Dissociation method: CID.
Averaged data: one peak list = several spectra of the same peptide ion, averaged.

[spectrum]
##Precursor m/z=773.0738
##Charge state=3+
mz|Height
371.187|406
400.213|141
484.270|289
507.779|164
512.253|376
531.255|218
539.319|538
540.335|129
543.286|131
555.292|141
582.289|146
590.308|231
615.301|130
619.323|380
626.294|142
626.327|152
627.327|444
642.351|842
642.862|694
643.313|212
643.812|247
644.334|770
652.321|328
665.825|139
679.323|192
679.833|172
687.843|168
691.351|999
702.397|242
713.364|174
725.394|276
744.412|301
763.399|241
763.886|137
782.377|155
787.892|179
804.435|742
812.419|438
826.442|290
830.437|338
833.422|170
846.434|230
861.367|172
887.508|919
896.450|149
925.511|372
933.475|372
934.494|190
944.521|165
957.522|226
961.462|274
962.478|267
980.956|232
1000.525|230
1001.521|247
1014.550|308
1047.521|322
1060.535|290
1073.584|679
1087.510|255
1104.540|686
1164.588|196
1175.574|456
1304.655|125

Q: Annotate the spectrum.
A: y5 = 590.308 | y6 = 691.351 | y7 = 804.435 | y8 = 933.475 | y9 = 1047.521 | y10 = 1104.540 | y11 = 1175.574 | y12²⁺ = 652.321 | y13²⁺ = 687.843 | y15²⁺ = 787.892 | b5 = 531.255 | b6 = 644.334 | b8 = 830.437 | b10 = 1014.550 | y10-NH3 = 1087.510 | y12-H2O²⁺ = 643.313 | y12-NH3²⁺ = 643.812 | y13-NH3²⁺ = 679.323 | b6-H2O = 626.327 | b7-H2O = 725.394 | b8-H2O = 812.419 | b9-H2O = 925.511 | internal SLAQ = 400.213 | y13-NH3²⁺ iso1 = 679.833 | y8 iso1 = 934.494

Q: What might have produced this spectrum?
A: VTAMQLVSLAQAGNEITQDSLK (prob. 0.99)